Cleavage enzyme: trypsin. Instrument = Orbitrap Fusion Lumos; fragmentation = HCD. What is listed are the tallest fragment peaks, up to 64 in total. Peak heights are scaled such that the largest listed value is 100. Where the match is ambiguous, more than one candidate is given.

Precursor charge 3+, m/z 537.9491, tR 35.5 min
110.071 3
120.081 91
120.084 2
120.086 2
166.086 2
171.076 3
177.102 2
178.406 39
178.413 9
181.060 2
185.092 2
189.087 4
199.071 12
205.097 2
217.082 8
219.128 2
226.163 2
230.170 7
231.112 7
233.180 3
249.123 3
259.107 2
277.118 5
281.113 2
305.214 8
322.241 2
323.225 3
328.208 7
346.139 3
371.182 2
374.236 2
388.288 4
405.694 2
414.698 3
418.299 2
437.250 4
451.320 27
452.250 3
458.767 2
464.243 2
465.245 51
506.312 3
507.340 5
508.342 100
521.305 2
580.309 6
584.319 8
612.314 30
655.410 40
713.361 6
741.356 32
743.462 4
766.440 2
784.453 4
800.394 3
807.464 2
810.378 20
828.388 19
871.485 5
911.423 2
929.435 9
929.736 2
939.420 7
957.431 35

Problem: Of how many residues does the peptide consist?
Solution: 8 amino acid residues.

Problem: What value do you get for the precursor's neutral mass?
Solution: Neutral mass: 1610.825 Da; formula: (m/z − 1.00728) × 3.

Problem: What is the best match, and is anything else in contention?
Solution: (tmtpro)-C(cam)FESEFGK(tmtpro)
Reliability: 0.99

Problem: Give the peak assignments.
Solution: y1 at 451.320, y1²⁺ at 226.163, y2 at 508.342, y3 at 655.410, y3²⁺ at 328.208, y4 at 784.453, y5 at 871.485, b1 at 465.245, b2 at 612.314, b3 at 741.356, b4 at 828.388, b5 at 957.431, y4-H2O at 766.440, b4-H2O at 810.378, b5-H2O at 939.420, a1 at 437.250, a2 at 584.319, a3 at 713.361, a4 at 800.394, a5 at 929.435, int(FG-CO) at 177.102, int(ES-CO) at 189.087, int(ES-H2O) at 199.071, int(FG) at 205.097, int(ES) at 217.082, int(FE-CO) at 249.123, int(FE-H2O) at 259.107, int(FE) at 277.118, Imm-F at 120.081, tag ion at 305.214